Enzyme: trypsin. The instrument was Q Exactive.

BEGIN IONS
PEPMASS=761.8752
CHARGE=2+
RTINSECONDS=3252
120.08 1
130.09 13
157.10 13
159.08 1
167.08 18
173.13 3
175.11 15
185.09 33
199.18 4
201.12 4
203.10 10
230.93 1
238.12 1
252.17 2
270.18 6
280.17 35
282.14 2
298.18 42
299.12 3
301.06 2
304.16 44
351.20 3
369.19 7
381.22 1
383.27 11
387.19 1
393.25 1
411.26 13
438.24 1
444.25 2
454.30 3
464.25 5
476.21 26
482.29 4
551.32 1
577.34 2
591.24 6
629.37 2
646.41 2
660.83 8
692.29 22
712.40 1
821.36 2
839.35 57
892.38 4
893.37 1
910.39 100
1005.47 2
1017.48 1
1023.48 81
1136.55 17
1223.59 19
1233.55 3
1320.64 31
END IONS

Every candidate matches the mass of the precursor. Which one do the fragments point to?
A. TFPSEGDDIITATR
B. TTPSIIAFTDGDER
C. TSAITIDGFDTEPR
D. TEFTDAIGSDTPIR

Answer: B (TTPSIIAFTDGDER).

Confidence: 99%
Interpreted peaks: immonium F 120.08, int(SI-CO) 173.13, b(2)-H2O 185.09, int(SI) 201.12, b(2) 203.10, int(PSI-H2O) 280.17, b(3)-H2O 282.14, int(PSI) 298.18, y(2) 304.16, b(4) 387.19, int(PSII) 411.26, y(4) 476.21, y(5) 591.24, int(PSIIAF) 629.37, y(12)²⁺ 660.83, y(6) 692.29, y(7) 839.35, y(8)-H2O 892.38, y(8)-NH3 893.37, y(8) 910.39, y(9)-H2O 1005.47, y(9) 1023.48, y(10) 1136.55, y(11) 1223.59, y(12) 1320.64